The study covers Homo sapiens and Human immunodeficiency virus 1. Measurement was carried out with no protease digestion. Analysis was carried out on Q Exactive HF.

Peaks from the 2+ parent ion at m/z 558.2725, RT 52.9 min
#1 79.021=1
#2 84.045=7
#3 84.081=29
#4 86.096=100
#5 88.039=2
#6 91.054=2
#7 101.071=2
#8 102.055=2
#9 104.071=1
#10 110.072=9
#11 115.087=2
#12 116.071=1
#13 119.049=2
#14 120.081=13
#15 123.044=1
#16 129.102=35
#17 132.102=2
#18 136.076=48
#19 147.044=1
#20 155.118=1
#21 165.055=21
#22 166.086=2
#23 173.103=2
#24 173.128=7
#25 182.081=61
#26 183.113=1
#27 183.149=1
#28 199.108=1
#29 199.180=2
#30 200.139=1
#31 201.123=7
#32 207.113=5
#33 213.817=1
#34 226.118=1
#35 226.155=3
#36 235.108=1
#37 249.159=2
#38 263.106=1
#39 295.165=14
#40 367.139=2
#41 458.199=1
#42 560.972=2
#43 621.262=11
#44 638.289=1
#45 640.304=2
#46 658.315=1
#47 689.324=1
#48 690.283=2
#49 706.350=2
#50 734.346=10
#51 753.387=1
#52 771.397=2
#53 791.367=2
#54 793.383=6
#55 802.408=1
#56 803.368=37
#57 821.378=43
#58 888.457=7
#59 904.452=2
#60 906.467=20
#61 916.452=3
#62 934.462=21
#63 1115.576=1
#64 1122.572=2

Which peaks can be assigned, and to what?
y1 +Y 182.08 | y2 +L 295.17 | b2 +YA 235.11 | b5 +RDD 621.26 | b6 +L 734.35 | b7 +S 821.38 | b8 +L 934.46 | b7-H2O 803.37 | b8-H2O 916.45 | a2 207.11 | a6 706.35 | a7 793.38 | a8 906.47 | int LS-CO 173.13 | int LS-H2O 183.11 | int LS 201.12 | int ARDD 458.20 | L/I immonium 86.10 | D immonium 88.04 | Y immonium 136.08

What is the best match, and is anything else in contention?
YARDDLSLY
Posterior probability: 0.99

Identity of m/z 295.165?
m/z 295.165 is y2: the last 2 residues (LY), charge 1+.